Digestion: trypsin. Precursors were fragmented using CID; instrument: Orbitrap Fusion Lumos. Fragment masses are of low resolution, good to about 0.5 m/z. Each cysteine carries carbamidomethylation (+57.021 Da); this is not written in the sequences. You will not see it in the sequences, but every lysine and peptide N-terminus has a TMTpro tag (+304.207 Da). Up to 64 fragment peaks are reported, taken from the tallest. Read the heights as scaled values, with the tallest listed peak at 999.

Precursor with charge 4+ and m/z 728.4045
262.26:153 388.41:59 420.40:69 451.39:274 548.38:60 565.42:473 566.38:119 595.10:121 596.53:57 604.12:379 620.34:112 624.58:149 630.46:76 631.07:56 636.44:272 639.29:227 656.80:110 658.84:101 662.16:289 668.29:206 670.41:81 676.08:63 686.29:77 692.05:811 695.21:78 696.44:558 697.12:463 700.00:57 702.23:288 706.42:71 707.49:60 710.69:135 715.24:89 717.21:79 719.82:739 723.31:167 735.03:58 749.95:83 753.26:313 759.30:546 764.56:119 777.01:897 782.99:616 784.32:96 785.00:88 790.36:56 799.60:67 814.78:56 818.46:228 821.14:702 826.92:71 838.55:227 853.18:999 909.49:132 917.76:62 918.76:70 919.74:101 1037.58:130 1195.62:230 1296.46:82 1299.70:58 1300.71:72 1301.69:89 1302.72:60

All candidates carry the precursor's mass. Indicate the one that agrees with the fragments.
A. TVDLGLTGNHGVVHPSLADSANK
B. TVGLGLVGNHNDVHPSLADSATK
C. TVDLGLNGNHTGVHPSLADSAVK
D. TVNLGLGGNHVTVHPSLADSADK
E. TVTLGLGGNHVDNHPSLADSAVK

A, i.e. TVDLGLTGNHGVVHPSLADSANK.

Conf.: almost certain
Peak annotations: y1 (451.39), y2-NH3 (548.38), y2 (565.42), y2 iso1 (566.38), y9^2 (604.12), b3 (620.34), y3 (636.44), b10^2 (656.80), b17^3 (668.29), y17^3 (670.41), b18^3 (692.05), y4-NH3 (706.42), b12^2 (735.03), b20^3 (759.30), y20^3 (764.56), b21^3 (782.99), b13^2 (784.32), b5 (790.36), b22^3 (821.14), y5 (838.55), b14^2 (853.18), y6 (909.49)